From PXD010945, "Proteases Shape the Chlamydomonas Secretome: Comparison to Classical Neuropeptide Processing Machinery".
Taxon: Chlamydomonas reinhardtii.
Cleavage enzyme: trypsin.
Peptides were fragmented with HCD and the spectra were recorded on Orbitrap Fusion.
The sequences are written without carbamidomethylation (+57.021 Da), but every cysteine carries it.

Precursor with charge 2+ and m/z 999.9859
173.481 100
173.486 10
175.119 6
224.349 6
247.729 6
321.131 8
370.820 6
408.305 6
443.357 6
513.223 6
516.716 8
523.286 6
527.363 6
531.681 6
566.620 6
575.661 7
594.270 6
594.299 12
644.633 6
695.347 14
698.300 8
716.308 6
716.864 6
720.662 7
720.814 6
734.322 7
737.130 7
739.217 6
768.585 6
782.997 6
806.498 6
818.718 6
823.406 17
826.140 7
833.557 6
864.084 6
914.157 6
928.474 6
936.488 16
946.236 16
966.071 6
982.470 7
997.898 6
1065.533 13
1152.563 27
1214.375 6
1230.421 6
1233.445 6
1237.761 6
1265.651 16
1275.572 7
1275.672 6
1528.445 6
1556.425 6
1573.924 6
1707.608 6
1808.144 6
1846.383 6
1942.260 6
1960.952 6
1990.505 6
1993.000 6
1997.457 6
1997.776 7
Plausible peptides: {"LSTTDSELSELQTQYQR": "99%"}
Modified residues: none | Calculated monoisotopic mass: 1997.9542 Da | Precursor error: +1.5 ppm | Share of listed intensity explained: 23% | Bond coverage: 8 of 16 | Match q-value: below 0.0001 | Source protein: Uncharacterized protein (CHLRE_12g522800v5, A0A2K3D465) | Species: Chlamydomonas reinhardtii | Neutral mass: 1997.957 Da | Residues whose order the peaks leave open: L1-E7, Q14-Q16
Peak identities: 175.12 -> y1, 594.30 -> y4, 695.35 -> y5, 823.41 -> y6, 936.49 -> y7, 1065.53 -> y8, 1152.56 -> y9, 1265.65 -> y10, 734.32 -> b7, 716.31 -> b7-H2O